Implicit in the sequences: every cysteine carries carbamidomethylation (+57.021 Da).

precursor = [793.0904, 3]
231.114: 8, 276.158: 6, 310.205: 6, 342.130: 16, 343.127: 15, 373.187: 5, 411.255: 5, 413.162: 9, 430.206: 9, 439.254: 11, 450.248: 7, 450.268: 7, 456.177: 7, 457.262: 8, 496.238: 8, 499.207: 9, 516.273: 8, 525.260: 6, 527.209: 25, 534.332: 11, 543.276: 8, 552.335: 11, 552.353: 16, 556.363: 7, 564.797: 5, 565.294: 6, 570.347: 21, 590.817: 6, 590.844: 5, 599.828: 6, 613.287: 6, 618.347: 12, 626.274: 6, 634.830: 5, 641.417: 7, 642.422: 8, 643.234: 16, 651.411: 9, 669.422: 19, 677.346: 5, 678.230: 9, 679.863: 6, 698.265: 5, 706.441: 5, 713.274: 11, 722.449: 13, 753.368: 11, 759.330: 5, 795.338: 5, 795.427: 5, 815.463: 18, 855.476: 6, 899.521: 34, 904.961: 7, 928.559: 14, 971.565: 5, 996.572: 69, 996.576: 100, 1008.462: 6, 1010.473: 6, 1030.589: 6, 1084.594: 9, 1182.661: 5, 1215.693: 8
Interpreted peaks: [(276.16, "y2"), (342.13, "internal PED"), (439.25, "b4-H2O"), (450.27, "y9 2+"), (457.26, "b4"), (552.34, "b5-H2O"), (570.35, "b5"), (618.35, "y6"), (651.41, "b6-H2O"), (669.42, "b6"), (722.45, "b7-H2O"), (753.37, "y15-NH3 2+"), (855.48, "b8"), (899.52, "y9"), (996.57, "y10")]
Best match: EILTLVADNPEDAPPALSALAEK
Probability: 0.90
Could also be: n/a
Modifications: none
Chemical formula: C105H173N25O37
Theoretical neutral mass: 2376.2424 Da
Protein match: Uncharacterized protein (CCNA_02565, A0A0H3CAU9)
Protein positions: 142-164

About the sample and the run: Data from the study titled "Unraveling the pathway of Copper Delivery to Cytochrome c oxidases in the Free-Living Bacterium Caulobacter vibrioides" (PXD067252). Species: Caulobacter vibrioides NA1000. Conditions of this sample: strain: NA1000; material: whole cells. The peptides come from proteins digested with trypsin. Instrument: timsTOF Pro.